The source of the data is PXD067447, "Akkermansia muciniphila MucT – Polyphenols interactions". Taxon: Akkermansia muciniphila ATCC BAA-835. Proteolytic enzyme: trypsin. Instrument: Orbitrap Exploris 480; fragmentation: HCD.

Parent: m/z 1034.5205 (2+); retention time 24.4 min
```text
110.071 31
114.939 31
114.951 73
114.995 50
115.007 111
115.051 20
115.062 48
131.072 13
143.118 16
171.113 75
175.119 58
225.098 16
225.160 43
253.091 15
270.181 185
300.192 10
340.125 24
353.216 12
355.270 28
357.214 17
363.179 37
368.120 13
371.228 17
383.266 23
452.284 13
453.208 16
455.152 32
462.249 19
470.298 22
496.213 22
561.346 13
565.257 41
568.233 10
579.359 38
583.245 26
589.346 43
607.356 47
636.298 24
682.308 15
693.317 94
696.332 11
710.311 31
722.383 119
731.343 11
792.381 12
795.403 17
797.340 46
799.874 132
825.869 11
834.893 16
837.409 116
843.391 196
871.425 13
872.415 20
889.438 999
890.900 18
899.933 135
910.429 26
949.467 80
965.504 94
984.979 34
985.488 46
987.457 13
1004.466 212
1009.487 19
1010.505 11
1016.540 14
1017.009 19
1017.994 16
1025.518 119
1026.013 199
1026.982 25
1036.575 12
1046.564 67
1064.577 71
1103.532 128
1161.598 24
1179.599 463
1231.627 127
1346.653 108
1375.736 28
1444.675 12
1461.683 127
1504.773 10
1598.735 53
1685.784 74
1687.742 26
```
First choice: VAVISHDDKVDPVGACVGMR (prob. 99%)
Modifications: none; Chemical formula: C87H146N26O28S2; Theoretical neutral mass: 2067.0241 Da; Precursor mass error: +1.1 ppm; Share of listed intensity explained: 85%; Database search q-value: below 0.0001; Source protein: Transcription termination/antitermination protein NusA (nusA, B2UQQ4); Position in protein: 240-259; Protein's organism: Akkermansia muciniphila; Precursor neutral mass: 2067.026 Da; Order not fixed by the main ion series: G18-M19
Assigned peaks: 110.071 imm H | 143.118 a2 | 171.113 b2 | 175.119 y1 | 225.098 int(SH) | 253.091 int(HD) | 270.181 b3 | 300.192 int(VIS) | 340.125 int(SHD) | 355.270 a4 | 363.179 y3 | 368.120 int(HDD) | 371.228 int(AVIS) | 383.266 b4 | 452.284 b5-H2O | 453.208 int(ISHD) | 455.152 int(SHDD) | 462.249 y4 | 470.298 b5 | 496.213 int(HDDK) | 565.257 y5 | 579.359 a6 | 589.346 b6-H2O | 607.356 b6 | 636.298 y6 | 693.317 y7 | 722.383 b7 | 731.343 y14²⁺ | 792.381 y8 | 799.874 y15²⁺ | 837.409 b8 | 843.391 y16²⁺ | 872.415 y9-NH3 | 889.438 y9 | 899.933 y17²⁺ | 949.467 y18²⁺ | 965.504 b9 | 984.979 y19²⁺ | 985.488 y19²⁺+i | 1004.466 y10 | 1025.518 parent-H2O²⁺ | 1026.013 parent-NH3²⁺ | 1036.575 a10 | 1046.564 b10-H2O | 1064.577 b10 | 1103.532 y11 | 1161.598 b11-H2O | 1179.599 b11 | 1231.627 y12 | 1346.653 y13 | 1461.683 y14 | 1598.735 y15 | 1685.784 y16